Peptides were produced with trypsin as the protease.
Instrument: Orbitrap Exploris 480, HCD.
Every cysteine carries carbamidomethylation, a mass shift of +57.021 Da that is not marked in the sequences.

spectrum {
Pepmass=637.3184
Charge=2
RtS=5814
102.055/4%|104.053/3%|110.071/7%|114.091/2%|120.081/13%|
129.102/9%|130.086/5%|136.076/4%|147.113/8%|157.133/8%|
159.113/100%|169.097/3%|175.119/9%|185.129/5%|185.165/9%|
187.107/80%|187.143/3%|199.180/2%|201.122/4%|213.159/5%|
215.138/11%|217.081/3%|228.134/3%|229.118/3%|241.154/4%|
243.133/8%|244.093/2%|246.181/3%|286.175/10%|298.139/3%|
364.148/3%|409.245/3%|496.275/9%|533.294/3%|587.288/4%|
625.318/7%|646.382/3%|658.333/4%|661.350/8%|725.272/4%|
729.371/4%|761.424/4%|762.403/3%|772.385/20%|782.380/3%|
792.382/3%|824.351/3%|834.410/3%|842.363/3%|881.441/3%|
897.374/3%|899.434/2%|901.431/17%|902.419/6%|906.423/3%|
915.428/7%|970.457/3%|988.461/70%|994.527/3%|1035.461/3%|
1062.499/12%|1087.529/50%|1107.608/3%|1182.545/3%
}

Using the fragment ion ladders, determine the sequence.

Precursor: m/z 637.3184; charge: 2+; neutral mass: 1272.622 Da.

y series, C-terminal residue first, counted from water plus a proton (19.018):
y1 147.113: +128.095 = K
y2 246.181: +99.068 = V
y3 409.245: +163.064 = Y
y4 496.275: +87.030 = S
y5 625.318: +129.043 = E
y6 772.385: +147.067 = F
y7 901.431: +129.046 = E
y8 988.461: +87.030 = S
y9 1087.529: +99.068 = V
Final y -> MH+: 186.10 = a gap that fits S + V (order open)

b ions, from the N-terminus, starting at a proton (1.007):
b2 187.107: +186.100 = a gap that fits S + V (order open)
b3 286.175: +99.068 = V

What the steps support is [186.100 Da]VSEFESYVK; they leave the rest open.

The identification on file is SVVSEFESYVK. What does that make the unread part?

SV accounts for the 186.100 gap (calc. 186.100).
The peptide's calculated mass is 1272.624 Da.

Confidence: confident, 99%
Peak labels:
m/z 102.06: immonium E
m/z 120.08: immonium F
m/z 129.10: y1-H2O+
m/z 130.09: y1-NH3+
m/z 136.08: immonium Y
m/z 147.11: y1+
m/z 159.11: a2+
m/z 169.10: b2-H2O+
m/z 187.11: b2+
m/z 217.08: int. SE
m/z 246.18: y2+
m/z 286.18: b3+
m/z 364.15: int. SEF
m/z 409.25: y3+
m/z 496.28: y4+
m/z 625.32: y5+
m/z 772.39: y6+
m/z 901.43: y7+
m/z 970.46: y8-H2O+
m/z 988.46: y8+
m/z 1087.53: y9+